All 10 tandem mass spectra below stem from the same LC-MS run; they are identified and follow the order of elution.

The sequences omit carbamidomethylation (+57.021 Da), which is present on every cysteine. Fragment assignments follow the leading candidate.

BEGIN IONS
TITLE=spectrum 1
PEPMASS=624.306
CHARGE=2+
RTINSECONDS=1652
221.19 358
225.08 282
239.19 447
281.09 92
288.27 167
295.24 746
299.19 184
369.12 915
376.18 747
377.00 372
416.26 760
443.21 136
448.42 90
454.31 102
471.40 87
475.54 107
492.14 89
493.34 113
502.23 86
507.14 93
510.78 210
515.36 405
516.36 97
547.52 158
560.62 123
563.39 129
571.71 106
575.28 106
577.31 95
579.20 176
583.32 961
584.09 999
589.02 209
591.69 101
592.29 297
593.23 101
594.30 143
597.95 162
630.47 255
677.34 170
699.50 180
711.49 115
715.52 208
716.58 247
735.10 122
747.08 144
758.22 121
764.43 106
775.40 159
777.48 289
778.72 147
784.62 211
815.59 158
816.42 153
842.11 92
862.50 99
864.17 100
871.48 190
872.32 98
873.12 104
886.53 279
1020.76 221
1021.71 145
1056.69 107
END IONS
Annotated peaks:
ion	m/z
y3	416.26
y4	515.36
y6	777.48
y5	630.47
y8^2	510.78
y2	288.27
a4	443.21
b4-NH3	454.31
y4 M+1	516.36
b4	471.40
Sequence: QVDQM[Oxidation]DVQLR
P(correct): 99%
Taxon: Gallus gallus; Observed mass: 1246.597 Da

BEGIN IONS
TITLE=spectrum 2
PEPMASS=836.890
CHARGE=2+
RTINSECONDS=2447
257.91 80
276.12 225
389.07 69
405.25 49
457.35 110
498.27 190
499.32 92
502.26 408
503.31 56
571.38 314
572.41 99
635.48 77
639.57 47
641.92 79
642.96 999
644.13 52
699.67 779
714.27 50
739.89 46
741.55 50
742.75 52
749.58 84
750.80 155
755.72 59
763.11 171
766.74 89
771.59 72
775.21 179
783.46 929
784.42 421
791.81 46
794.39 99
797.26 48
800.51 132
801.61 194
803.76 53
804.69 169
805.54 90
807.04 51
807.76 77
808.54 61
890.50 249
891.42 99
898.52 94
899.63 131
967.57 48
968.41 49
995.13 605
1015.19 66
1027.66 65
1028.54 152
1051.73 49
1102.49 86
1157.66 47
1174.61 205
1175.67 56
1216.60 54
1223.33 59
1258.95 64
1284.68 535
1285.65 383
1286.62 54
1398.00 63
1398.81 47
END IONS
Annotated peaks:
ion	m/z
y11^2	642.96
y7	783.46
y12^2	699.67
y11	1284.68
y7 M+1	784.42
y11 M+1	1285.65
y5	571.38
b7	890.50
b2	276.12
b6	775.21
y4	457.35
b7 M+1	891.42
y5 M+1	572.41
y8	898.52
b9	1102.49
b3	389.07
y9	1027.66
b10	1216.60
Sequence: FQLPCEDPDNPGKR
P(correct): 99%
Observed mass: 1671.765 Da

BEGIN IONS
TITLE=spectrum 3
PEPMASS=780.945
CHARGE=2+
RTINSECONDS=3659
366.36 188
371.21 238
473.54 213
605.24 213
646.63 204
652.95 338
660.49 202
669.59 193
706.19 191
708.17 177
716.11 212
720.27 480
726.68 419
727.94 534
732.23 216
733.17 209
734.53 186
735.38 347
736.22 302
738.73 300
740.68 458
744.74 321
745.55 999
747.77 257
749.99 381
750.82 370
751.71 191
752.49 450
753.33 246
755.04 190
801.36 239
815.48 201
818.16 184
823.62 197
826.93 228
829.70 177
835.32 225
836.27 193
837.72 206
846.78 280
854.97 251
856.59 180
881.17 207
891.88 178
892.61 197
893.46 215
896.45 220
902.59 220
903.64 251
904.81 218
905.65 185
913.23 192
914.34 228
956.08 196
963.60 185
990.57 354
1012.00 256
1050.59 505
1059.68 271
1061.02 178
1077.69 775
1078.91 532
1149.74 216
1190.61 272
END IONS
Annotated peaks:
ion	m/z
y10	1077.69
y9	990.57
y11	1190.61
y8	903.64
b4	371.21
y6	646.63
Sequence: SGLLISSEKEGLSLK
P(correct): 90%
Taxon: Gallus gallus; Observed mass: 1559.875 Da

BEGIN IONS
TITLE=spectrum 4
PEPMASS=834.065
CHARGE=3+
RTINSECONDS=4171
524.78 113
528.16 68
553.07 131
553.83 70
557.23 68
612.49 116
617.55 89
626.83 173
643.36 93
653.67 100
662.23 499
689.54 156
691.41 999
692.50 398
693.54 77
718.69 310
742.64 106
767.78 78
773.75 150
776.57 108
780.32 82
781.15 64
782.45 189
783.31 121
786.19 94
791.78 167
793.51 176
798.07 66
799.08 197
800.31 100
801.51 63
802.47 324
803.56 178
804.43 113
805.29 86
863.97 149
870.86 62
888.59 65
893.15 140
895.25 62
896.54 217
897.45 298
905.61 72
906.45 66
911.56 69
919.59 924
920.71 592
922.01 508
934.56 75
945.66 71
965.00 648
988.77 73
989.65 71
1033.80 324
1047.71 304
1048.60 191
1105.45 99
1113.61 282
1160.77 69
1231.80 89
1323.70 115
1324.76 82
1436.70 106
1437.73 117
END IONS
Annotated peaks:
ion	m/z
y6	691.41
y8	919.59
y8 M+1	920.71
y6 M+1	692.50
y13^2	718.69
y9	1047.71
b16-H2O^2	896.54
y9 M+1	1048.60
b14-H2O^2	782.45
b14^2 or y21^3	791.78
y20^3	742.64
b10-NH3	1105.45
b5-NH3	643.36
y11	1231.80
b8-NH3	934.56
b18-H2O^2	988.77
b16^2	905.61
y10	1160.77
b14^3	528.16
Sequence: QFCHSGYANGFALKVEPSQFGR
P(correct): 90%
Taxon: Gallus gallus; Observed mass: 2499.173 Da

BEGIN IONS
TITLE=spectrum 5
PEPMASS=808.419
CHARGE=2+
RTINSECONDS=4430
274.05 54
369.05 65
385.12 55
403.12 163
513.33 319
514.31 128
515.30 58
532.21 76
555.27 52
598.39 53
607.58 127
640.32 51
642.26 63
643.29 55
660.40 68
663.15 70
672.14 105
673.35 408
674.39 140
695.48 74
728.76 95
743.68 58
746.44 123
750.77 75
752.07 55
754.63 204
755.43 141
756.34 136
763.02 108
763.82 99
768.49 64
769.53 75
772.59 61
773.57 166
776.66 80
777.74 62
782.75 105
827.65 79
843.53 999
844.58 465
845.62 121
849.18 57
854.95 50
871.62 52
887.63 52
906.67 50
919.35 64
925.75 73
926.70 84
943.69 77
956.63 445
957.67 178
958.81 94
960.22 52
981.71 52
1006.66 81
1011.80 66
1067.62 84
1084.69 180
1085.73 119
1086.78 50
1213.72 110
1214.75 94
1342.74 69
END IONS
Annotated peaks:
ion	m/z
y7	843.53
y7 M+1	844.58
y8	956.63
y5	673.35
y4	513.33
y9	1084.69
y8 M+1	957.67
b3	403.12
y5 M+1	674.39
y10^2	607.58
y9 M+1	1085.73
y10	1213.72
y11^2	672.14
y12^2	728.76
y10 M+1	1214.75
y9-NH3	1067.62
b4	532.21
y6-NH3	769.53
y11	1342.74
b5	660.40
y6-H2O	768.49
b5-H2O	642.26
b3-H2O	385.12
b2	274.05
y10-H2O^2	598.39
Sequence: CLEEQLGLCPLKR
P(correct): 99%
Observed mass: 1614.823 Da

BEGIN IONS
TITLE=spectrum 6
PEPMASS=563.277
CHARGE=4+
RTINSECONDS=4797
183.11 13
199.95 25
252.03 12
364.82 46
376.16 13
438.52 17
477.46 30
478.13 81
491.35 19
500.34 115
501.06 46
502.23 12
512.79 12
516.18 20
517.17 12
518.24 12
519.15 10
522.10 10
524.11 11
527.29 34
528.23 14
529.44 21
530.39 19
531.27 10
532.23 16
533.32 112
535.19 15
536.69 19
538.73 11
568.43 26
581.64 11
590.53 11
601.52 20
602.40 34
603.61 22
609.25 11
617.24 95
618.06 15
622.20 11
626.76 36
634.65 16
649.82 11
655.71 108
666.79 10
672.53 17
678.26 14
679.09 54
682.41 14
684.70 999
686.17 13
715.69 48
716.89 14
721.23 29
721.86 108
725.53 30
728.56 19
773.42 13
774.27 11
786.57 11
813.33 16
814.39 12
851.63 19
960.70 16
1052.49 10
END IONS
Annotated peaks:
ion	m/z
y19^3	684.70
y9^2	500.34
y18^3	655.71
y17^3 or b12-H2O^2	617.24
y6	602.40
y11^2	601.52
Sequence: AQSDFGVDTKSDFHLFGPPGK
P(correct): 98%
Observed mass: 2249.079 Da

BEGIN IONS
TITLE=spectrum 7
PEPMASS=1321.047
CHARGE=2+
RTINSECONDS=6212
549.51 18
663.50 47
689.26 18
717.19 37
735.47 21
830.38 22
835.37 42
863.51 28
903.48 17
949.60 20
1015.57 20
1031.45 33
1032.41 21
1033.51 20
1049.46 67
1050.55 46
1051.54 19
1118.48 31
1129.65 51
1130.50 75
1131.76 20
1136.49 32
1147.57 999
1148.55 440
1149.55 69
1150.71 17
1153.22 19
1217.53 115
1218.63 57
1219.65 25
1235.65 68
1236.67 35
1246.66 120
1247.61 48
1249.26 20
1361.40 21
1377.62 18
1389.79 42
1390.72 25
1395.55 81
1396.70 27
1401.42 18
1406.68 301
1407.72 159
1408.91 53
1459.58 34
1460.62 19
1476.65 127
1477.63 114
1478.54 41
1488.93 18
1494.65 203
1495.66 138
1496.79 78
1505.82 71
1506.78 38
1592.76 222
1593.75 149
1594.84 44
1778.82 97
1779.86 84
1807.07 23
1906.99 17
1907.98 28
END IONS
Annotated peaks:
ion	m/z
y11	1147.57
y11 M+1	1148.55
y13	1406.68
y15	1592.76
b12	1494.65
y13 M+1	1407.72
y15 M+1	1593.75
b12 M+1	1495.66
b12-H2O	1476.65
y12	1246.66
b10-H2O	1217.53
y16	1778.82
y16 M+1	1779.86
b11	1395.55
y11-NH3	1130.50
y14	1505.82
b10	1235.65
b8	1049.46
y11-H2O	1129.65
y12 M+1	1247.61
y6	663.50
y10	1050.55
y13-NH3	1389.79
y14 M+1	1506.78
b6-H2O	717.19
b10 M+1	1236.67
b8-H2O	1031.45
b9	1136.49
b9-H2O	1118.48
b7	863.51
b11 M+1	1396.70
y13-NH3 M+1	1390.72
b6	735.47
y9	949.60
y10 M+1	1051.54
b11-H2O	1377.62
Sequence: SDCGEWQWSVCVPTNGDCGLGTR
P(correct): 99%
Taxon: Gallus gallus; Observed mass: 2640.079 Da

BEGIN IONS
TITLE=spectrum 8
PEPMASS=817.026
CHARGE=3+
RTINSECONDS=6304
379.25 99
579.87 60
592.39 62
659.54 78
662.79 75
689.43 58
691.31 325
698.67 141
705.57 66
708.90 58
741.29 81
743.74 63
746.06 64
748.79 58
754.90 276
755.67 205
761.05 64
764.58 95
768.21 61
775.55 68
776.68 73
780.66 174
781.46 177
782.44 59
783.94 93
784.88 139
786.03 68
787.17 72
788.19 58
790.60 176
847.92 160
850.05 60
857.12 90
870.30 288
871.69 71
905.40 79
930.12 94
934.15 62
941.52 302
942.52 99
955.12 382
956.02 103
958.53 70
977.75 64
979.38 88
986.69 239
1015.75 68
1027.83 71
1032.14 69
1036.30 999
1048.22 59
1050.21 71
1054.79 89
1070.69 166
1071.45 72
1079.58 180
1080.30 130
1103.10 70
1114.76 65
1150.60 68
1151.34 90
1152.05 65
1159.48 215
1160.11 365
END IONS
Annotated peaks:
ion	m/z
b17^2	1036.30
y16^2	955.12
y8	941.52
y7	870.30
b12^2	754.90
b16^2	986.69
b19^2	1159.48
b18^2	1079.58
b13-H2O^2	781.46
b13^2	790.60
b18-H2O^2	1070.69
b14^2	847.92
b11^2	698.67
y8 M+1	942.52
y3	379.25
y9	1054.79
b10^2	662.79
y5	592.39
Sequence: VYDYYHPEEQALADYNVSCI
P(correct): 99%
Taxon: Gallus gallus; Observed mass: 2448.056 Da

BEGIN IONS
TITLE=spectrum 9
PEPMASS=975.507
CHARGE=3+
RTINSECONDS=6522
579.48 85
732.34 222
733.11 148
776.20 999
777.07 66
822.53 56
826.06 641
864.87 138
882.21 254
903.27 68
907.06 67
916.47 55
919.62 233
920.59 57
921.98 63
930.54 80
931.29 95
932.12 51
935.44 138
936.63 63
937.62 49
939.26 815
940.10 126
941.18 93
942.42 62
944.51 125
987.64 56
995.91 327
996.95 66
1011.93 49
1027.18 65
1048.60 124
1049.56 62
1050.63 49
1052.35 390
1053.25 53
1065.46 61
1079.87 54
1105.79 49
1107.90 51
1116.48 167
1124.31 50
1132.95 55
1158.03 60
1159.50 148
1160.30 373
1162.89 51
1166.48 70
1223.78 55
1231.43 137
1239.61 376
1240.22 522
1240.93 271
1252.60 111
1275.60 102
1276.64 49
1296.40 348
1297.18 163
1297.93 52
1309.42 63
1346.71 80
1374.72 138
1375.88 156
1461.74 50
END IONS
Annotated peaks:
ion	m/z
y14^2	776.20
y17^2	939.26
y19^2 or b19^2	1052.35
y22^2	1239.61
y23^2	1296.40
y18^2	995.91
y16^2	882.21
y8	919.62
y13^2	732.34
y20^2 or b20^2	1116.48
b25^2	1375.88
y21^2	1159.50
y23^3	864.87
b8	935.44
b12	1374.72
b9	1048.60
b11 or b23^2	1275.60
y5	579.48
a12	1346.71
b8 M+1	936.63
b9 M+1	1049.56
y8 M+1	920.59
b13	1461.74
y10	1105.79
Sequence: YAVICSQLLNLVSPTCSVPKDGFVTR
P(correct): 99%
Observed mass: 2923.499 Da

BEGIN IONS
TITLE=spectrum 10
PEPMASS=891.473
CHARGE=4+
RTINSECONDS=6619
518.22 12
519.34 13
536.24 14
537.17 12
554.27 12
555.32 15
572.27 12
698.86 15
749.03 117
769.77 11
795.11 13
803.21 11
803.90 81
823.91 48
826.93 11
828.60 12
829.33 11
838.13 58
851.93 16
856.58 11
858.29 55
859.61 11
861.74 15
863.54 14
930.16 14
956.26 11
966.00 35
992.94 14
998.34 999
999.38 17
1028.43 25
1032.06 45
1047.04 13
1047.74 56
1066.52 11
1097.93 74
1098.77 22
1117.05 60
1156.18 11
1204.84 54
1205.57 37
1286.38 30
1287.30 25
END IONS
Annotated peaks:
ion	m/z
y17^2 or y26^3	998.34
y21^3	803.90
y29^3	1097.93
y21^2	1204.84
b18^2	966.00
y22^2	1286.38
Sequence: NTGPTTPPLIYPFAPHPEELSLSRVTLSCLVR
P(correct): 90%
Observed mass: 3561.863 Da

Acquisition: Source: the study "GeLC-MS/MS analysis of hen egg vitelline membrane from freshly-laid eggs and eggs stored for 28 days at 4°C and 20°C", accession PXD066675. The sample is from Gallus gallus. Recorded for this sample: strain: Lohmann Tradition laying hens; material: egg vitelline membrane; time: 0 days (freshly laid); treatment: none (freshly laid). Cleaved with trypsin. The data come from LTQ Orbitrap Velos. Fragment masses are of low resolution, good to about 0.5 m/z.